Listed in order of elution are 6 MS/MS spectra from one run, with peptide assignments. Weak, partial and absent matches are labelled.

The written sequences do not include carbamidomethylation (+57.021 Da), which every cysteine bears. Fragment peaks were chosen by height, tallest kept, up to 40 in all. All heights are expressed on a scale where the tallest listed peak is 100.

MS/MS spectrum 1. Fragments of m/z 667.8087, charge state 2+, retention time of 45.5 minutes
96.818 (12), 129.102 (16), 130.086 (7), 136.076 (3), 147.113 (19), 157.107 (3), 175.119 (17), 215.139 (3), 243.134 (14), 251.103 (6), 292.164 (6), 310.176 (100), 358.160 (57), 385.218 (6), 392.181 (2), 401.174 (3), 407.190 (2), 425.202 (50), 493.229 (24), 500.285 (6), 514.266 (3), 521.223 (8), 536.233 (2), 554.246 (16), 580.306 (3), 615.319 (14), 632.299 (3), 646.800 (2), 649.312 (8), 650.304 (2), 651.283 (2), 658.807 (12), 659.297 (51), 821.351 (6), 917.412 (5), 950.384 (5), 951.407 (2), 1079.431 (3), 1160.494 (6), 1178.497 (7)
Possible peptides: unassigned
Measured neutral mass: 1333.603 Da

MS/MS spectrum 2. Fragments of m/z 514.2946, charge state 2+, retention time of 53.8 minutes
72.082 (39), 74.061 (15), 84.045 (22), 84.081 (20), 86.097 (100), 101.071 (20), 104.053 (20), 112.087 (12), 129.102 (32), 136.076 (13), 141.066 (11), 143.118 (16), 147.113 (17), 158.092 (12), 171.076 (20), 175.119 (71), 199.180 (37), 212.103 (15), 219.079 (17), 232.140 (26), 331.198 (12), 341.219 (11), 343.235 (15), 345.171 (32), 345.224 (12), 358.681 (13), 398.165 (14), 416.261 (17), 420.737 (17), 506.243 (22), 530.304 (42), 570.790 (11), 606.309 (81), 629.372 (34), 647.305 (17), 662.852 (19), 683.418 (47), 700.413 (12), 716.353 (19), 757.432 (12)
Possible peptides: {"MGRPIAQVR": "highly likely, 90%"}
Monoisotopic mass: 1026.5757 Da | Share of listed intensity explained: 38% | Backbone bonds with an ion: 2 of 8 | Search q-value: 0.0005 | Measured neutral mass: 1026.575 Da
Matched peaks:
86.097  immonium L/I
175.119  y1
683.418  y6
72.082  immonium V
345.171  b3
84.045  immonium Q-NH3
104.053  immonium M
101.071  immonium Q
158.092  y1-NH3
112.087  immonium R-NH3

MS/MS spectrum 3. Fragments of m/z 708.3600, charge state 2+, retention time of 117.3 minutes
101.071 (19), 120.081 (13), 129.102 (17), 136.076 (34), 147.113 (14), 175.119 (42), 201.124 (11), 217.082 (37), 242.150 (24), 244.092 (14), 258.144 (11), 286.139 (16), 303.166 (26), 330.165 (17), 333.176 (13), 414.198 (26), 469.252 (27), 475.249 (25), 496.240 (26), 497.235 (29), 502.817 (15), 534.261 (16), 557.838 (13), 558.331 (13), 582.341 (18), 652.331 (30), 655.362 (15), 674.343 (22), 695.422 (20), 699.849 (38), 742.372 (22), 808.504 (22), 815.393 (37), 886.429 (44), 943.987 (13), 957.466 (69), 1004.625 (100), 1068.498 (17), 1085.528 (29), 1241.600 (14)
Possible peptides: {"RVEIEDALEADR": "about even, 60%", "none of these": "about even, 40%"}
Measured neutral mass: 1414.705 Da
Matched peaks:
175.119  y1
699.849  parent-NH3^2
742.372  b6
674.343  y6
1241.600  b11
Likely also present: TDIQAAYGVYGEK [z=2] - y1 147.113, b2 217.082, b3 330.165, y3 333.176, y4 496.240, y6 652.331, y7 815.393, y8 886.429, y9 957.466, y10 1085.528

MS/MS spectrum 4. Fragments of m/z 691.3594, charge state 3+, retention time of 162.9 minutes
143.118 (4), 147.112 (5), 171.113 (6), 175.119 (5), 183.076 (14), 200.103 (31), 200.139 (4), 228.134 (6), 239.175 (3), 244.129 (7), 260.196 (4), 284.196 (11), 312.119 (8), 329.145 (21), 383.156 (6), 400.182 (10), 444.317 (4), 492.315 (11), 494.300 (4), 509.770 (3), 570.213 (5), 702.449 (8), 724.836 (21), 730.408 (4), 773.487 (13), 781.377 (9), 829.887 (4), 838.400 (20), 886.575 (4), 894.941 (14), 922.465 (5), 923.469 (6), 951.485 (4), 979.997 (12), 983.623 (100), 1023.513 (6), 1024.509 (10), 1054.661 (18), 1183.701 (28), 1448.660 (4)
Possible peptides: {"IGLLNIGEEDCKGNDLALK": "almost certain, 99%"}
Monoisotopic mass: 2071.0620 Da | Share of listed intensity explained: 29% | Backbone bonds with an ion: 11 of 18 | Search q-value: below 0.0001 | Measured neutral mass: 2071.056 Da
Matched peaks:
724.836  y13^2
838.400  y15^2
894.941  y16^2
979.997  y18^2
284.196  b3
781.377  y14^2
171.113  b2
147.112  y1
494.300  b5-NH3
1448.660  y13
730.408  y7
444.317  y4
143.118  a2
260.196  y2
829.887  y15-NH3^2
951.485  y17^2
509.770  y9^2
Likely also present: AQEAPIASTLLLR [z=2] - y1 175.119, b2 200.103, b3 329.145, b4 400.182, y6 702.449, y7 773.487, y8 886.575, y9 983.623, y10 1054.661, y11 1183.701

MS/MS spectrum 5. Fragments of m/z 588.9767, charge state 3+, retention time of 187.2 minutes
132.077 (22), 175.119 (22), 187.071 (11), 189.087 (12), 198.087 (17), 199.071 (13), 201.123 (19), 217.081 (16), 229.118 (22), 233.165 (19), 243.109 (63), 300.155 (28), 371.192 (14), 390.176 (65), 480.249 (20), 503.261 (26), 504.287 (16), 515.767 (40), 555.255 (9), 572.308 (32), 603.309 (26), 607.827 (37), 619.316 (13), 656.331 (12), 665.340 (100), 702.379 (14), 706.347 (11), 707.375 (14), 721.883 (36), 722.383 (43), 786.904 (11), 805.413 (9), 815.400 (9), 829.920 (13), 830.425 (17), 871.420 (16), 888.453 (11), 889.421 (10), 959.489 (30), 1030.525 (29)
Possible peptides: {"VPYSLFLDQVNDGAVK": "highly likely, 90%"}
Monoisotopic mass: 1763.9094 Da | Share of listed intensity explained: 7% | Backbone bonds with an ion: 4 of 15 | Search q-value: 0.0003 | Measured neutral mass: 1763.908 Da
Matched peaks:
603.309  y6
830.425  y8
707.375  b6
702.379  y7

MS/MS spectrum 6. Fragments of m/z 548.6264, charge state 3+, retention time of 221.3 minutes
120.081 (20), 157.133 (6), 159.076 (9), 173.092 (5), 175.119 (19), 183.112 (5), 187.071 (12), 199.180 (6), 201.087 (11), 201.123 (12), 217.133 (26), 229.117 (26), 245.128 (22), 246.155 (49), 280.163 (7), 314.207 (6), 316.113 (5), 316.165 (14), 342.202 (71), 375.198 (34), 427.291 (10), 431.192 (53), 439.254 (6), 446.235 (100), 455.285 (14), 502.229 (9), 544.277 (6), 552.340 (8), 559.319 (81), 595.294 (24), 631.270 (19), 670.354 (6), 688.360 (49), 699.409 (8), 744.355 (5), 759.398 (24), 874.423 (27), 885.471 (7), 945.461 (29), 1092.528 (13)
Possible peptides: {"LDLLPFADAELAEAR": "almost certain, 99%"}
Monoisotopic mass: 1642.8566 Da | Share of listed intensity explained: 97% | Backbone bonds with an ion: 13 of 14 | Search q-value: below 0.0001 | Measured neutral mass: 1642.857 Da
Matched peaks:
446.235  y4
559.319  y5
342.202  b3
431.192  internal PFAD
688.360  y6
246.155  y2
375.198  y3
945.461  y9
874.423  y8
229.117  b2
217.133  internal PF-CO
595.294  y11^2
759.398  y7
245.128  internal PF
120.081  immonium F
631.270  internal PFADAE
175.119  y1
316.165  internal PFA
455.285  b4
1092.528  y10
201.123  a2
187.071  internal AD
201.087  internal AE
427.291  a4
502.229  internal PFADA
159.076  internal AD-CO
699.409  b6
552.340  b5
280.163  y5^2
885.471  b8
439.254  internal DLLP
670.354  y6-H2O
314.207  a3
316.113  internal DAE
173.092  internal AE-CO

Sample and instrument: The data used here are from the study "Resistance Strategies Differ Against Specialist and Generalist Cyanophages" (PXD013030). Recorded for this sample: organism: Synechococcus; treatment: uninfected. Protease used: trypsin. The peptide ions were fragmented by HCD; the mass spectrometer was Q Exactive.